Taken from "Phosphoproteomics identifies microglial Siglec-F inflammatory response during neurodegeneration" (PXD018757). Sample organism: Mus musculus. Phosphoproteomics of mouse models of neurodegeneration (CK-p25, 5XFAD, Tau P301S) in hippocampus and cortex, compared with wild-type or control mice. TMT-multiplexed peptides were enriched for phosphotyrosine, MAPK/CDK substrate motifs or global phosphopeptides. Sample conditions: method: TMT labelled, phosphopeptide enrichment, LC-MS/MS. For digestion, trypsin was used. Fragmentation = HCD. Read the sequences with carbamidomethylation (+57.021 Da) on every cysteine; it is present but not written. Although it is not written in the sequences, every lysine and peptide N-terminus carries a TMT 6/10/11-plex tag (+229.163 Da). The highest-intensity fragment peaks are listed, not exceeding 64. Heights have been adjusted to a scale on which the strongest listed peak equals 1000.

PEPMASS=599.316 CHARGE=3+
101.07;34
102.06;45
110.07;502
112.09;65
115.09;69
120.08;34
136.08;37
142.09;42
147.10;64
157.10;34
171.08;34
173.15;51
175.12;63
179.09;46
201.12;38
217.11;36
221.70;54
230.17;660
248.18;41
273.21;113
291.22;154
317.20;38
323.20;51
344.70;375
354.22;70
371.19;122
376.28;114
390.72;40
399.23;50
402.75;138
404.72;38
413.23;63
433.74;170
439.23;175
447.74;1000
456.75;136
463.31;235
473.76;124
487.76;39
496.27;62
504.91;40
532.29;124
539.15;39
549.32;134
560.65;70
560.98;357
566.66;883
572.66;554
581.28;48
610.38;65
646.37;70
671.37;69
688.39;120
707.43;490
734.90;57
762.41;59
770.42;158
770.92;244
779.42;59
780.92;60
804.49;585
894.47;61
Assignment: SSQRHS[+79.9663]PPFSK
Probability: 0.99
Competing matches: none
PTMs: phosphorylation on S6
Formula: C70[13C]8H125N20[15N]2O24P
Monoisotopic mass: 1794.9184 Da
Intensity explained: 61%
Bonds covered: 9 of 10
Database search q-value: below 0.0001
Taxon: Mus musculus
Residues the ladder does not order: S2-Q3
Fragment assignments:
101.07;34 immonium Q
102.06;45 ?
110.07;502 immonium H
112.09;65 immonium R-NH3
115.09;69 ?
120.08;34 immonium F
136.08;37 ?
142.09;42 ?
147.10;64 ?
157.10;34 ?
171.08;34 ?
173.15;51 ?
175.12;63 ?
179.09;46 ?
201.12;38 ?
217.11;36 ?
221.70;54 ?
230.17;660 cleaved tag
248.18;41 ?
273.21;113 ?
291.22;154 ?
317.20;38 b1
323.20;51 ?
344.70;375 b4²⁺
354.22;70 y4²⁺
371.19;122 ?
376.28;114 y1
390.72;40 ?
399.23;50 ?
402.75;138 y5²⁺
404.72;38 b5-NH3²⁺
413.23;63 b5²⁺
433.74;170 ?
439.23;175 ?
447.74;1000 b6-H3PO4²⁺
456.75;136 ?
463.31;235 y2
473.76;124 ?
487.76;39 ?
496.27;62 b7-H3PO4²⁺
504.91;40 ?
532.29;124 b3
539.15;39 ?
549.32;134 ?
560.65;70 ?
560.98;357 ?
566.66;883 parent-H3PO4³⁺
572.66;554 ?
581.28;48 ?
610.38;65 y3
646.37;70 ?
671.37;69 b4-NH3
688.39;120 b4
707.43;490 y4
734.90;57 ?
762.41;59 ?
770.42;158 ?
770.92;244 ?
779.42;59 ?
780.92;60 ?
804.49;585 y5
894.47;61 b6-H3PO4